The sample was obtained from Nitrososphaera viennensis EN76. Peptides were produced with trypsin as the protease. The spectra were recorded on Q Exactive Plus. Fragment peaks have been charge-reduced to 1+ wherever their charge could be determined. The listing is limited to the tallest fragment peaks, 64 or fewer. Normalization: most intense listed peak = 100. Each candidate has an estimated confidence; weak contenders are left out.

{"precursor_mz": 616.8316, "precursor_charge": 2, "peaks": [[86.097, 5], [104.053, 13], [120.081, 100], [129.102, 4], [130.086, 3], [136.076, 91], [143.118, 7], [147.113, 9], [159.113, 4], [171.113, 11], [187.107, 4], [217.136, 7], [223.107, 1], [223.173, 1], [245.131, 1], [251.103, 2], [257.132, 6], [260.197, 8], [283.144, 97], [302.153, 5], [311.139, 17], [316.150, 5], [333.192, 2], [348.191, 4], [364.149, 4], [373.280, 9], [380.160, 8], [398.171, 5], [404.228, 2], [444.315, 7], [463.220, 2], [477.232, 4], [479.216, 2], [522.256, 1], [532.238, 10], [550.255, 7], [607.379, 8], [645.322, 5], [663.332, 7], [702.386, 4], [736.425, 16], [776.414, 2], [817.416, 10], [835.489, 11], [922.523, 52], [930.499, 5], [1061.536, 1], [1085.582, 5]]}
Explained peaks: 147.113 [y1 +K]; 260.197 [y2 +L]; 373.280 [y3 +L]; 444.315 [y4 +A]; 607.379 [y5 +Y]; 736.425 [y6 +E]; 835.489 [y7 +V]; 922.523 [y8 +S]; 1085.582 [y9 +Y]; 311.139 [b2 +FY]; 398.171 [b3 +S]; 129.102 [y1-H2O]; 130.086 [y1-NH3]; 380.160 [b3-H2O]; 283.144 [a2]; 159.113 [internal SV-CO]; 187.107 [internal SV]; 223.107 [internal YS-CO]; 251.103 [internal YS]; 316.150 [internal SVE]; 348.191 [internal YAL]; 364.149 [internal EYA]; 463.220 [internal VEYA]; 477.232 [internal EYAL]; 479.216 [internal YSVE]; 86.097 [immonium L/I]; 120.081 [immonium F]; 136.076 [immonium Y]
Shortlist:
1) FYSVEYALLK, probability 0.99
PTMs: none
Theoretical neutral mass: 1231.6489 Da
Error: -0.2 ppm
Explained intensity: 82%
Backbone bonds with an ion: 9 of 9
Protein: Putative CPISPR-associated protein Cas7 (cas7-1, A0A060HS64)
Protein positions: 167-176
Species: Nitrososphaera viennensis
Precursor neutral mass: 1231.649 Da
Order not shown by the fragments: none